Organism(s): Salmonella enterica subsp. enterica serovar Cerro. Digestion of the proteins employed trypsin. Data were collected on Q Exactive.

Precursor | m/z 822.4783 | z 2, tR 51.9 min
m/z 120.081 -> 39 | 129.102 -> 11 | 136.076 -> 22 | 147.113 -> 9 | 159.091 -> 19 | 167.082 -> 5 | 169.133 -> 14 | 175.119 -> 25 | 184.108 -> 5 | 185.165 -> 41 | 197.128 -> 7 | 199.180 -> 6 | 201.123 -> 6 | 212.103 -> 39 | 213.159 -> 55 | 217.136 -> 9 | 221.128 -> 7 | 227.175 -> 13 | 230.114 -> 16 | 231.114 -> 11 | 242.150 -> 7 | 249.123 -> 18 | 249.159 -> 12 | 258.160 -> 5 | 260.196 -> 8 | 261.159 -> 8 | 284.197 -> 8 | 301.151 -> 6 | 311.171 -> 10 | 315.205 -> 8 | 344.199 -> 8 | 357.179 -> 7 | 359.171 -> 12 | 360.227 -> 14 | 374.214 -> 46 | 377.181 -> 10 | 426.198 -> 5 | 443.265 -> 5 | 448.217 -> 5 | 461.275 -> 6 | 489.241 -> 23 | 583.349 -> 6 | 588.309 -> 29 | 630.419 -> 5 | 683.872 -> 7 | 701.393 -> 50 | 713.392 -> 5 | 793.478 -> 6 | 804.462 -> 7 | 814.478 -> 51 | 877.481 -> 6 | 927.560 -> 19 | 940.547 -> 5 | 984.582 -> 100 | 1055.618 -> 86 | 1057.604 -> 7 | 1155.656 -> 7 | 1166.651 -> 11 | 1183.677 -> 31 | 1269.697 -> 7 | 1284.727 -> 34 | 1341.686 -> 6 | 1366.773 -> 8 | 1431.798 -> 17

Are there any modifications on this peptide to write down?
No, none to report.

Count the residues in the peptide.
15 residues in total.

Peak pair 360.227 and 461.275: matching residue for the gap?
The gap amounts to 101.048; the matching residue is threonine (T) at residue mass 101.048.

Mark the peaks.
120.08 imm F, 175.12 y1+, 185.17 a2+, 199.18 internal LL-CO, 212.10 internal TQ-H2O, 213.16 b2+, 221.13 internal FT-CO, 227.18 internal LL, 230.11 internal TQ, 231.11 internal FT-H2O, 242.15 internal AGL, 249.12 internal FT, 261.16 internal LF, 284.20 internal GLL, 301.15 internal TQA, 359.17 internal FTQ-H2O, 360.23 b3+, 374.21 y3+, 377.18 internal FTQ, 443.27 b4-H2O+, 448.22 internal FTQA, 461.28 b4+, 489.24 y4+, 588.31 y5+, 701.39 y6+, 814.48 y7+, 927.56 y8+, 984.58 y9+, 1055.62 y10+, 1166.65 y11-NH3+, 1183.68 y11+, 1284.73 y12+, 1431.80 y13+

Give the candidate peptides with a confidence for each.
VLFTQAGLLLVDQAR [0.99]

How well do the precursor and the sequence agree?
That is an error of +0.9 ppm, since the calculated m/z is 822.4776.